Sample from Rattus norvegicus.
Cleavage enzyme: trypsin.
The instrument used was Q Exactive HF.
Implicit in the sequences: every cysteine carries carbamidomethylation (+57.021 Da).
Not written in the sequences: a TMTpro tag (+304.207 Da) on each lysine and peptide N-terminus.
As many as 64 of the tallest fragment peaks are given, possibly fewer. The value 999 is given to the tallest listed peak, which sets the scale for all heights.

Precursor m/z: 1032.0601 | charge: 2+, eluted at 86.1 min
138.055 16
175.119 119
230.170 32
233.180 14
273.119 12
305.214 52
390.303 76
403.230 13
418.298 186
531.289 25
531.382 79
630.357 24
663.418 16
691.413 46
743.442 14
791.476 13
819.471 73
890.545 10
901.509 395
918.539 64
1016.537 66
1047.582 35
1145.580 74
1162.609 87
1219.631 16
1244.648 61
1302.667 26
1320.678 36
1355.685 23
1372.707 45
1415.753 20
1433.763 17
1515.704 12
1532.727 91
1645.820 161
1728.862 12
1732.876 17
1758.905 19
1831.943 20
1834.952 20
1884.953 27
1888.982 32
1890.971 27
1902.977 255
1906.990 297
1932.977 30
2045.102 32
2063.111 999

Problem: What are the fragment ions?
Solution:
175.119 → y1 +R
403.230 → y3 +LD
531.289 → y4 +Q
630.357 → y5 +V
743.442 → y6 +I
901.509 → y8 +GT
1016.537 → y9 +D
1145.580 → y10 +E
1244.648 → y11 +V
1372.707 → y12 +Q
1532.727 → y13 +C
1645.820 → y14 +L
418.298 → b1 +I
531.382 → b2 +L
691.413 → b3 +C
819.471 → b4 +Q
918.539 → b5 +V
1047.582 → b6 +E
1162.609 → b7 +D
1219.631 → b8 +G
1320.678 → b9 +T
1433.763 → b10 +I
273.119 → y2-NH3
1355.685 → y12-NH3
1515.704 → y13-NH3
1302.667 → b9-H2O
1415.753 → b10-H2O
390.303 → a1
663.418 → a3
791.476 → a4
890.545 → a5
2063.111 → p
305.214 → whole tag

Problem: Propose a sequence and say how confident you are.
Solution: ILCQVEDGTIVQLDR [almost certain, 99%]

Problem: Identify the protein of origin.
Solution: Diacylglycerol kinase iota (Dgki, F1MAB7), residues 480 to 494 (shared; other genes: 1).